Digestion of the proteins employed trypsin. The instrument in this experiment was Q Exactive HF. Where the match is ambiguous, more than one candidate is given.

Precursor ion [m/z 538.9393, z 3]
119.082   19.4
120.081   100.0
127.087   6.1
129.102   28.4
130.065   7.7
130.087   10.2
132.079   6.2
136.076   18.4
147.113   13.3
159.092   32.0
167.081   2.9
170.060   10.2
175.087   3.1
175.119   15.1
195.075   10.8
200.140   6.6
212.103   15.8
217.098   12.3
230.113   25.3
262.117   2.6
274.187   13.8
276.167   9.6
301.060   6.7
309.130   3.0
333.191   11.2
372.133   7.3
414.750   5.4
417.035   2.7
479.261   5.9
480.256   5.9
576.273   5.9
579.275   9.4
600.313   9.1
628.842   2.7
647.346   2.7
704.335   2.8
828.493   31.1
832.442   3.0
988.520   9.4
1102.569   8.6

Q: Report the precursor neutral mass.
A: Take the m/z, subtract 1.00728, multiply what remains by 3, and you get 1613.796 Da.

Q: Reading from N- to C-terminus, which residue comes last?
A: Arginine, written R.

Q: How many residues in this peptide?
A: It has 13 residues.

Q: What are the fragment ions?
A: y1+ +R = 175.119; y2+ +V = 274.187; y7+ = 828.493; y7++ = 414.750; y8+ +C(+57.02) = 988.520; y9+ +N = 1102.569; y10++ +P = 600.313; b2+ +TQ = 230.113; b2-H2O+ = 212.103; int PNC(+57.02) = 372.133; W immonium = 159.092

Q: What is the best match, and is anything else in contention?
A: TQWPNC(+57.02)PSIKEVR (high)

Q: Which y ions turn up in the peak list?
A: y1, y2, y7, y8, y9 and y10.

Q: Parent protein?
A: Cathepsin B-like cysteine proteinase (DPMN_021154, A0A9D4SAV5), residues 93 to 105.

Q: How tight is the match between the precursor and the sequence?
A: The m/z calculates to 538.9401, so the error is -1.4 ppm.